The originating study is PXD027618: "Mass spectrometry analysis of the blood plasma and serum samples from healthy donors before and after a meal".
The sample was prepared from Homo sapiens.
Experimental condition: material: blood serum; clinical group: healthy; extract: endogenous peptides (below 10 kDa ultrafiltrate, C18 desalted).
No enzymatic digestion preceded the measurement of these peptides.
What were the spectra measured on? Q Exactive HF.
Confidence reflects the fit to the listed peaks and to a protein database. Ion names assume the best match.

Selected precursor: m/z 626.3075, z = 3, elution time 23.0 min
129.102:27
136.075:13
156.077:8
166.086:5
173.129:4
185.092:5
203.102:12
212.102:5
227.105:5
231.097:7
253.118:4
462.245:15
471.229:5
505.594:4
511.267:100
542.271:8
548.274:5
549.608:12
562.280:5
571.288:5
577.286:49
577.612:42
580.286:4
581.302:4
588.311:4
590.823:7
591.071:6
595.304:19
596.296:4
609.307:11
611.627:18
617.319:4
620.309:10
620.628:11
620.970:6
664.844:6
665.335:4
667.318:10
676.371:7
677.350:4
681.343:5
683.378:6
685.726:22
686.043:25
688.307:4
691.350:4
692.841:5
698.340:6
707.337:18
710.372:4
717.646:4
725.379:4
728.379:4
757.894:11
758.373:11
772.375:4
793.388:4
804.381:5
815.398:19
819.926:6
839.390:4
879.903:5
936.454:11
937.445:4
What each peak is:
166.086	y1
203.102	a2
231.097	b2
253.118	y2
471.229	b7²⁺
511.267	y13³⁺
548.274	b9²⁺
549.608	y14³⁺
595.304	y11²⁺
620.309	p-H2O³⁺
620.628	p-NH3³⁺
664.844	y12-NH3²⁺
681.343	y6
688.307	b5
757.894	y13-NH3²⁺
804.381	b14-NH3²⁺
815.398	y14-NH3²⁺
839.390	y8
879.903	y15-NH3²⁺
936.454	y9
Putative IDs:
  TEDWRPRPGTGQSRSF	99%
Modifications: none
Molecular formula: C80H121N27O26
Calculated monoisotopic mass: 1875.8976 Da
Error: +1.6 ppm
Explained intensity: 38%
Backbone bonds with an ion: 9 of 15
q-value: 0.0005
Order taken from the database: T1-E2, W4-R5, P6-R7, G11-R14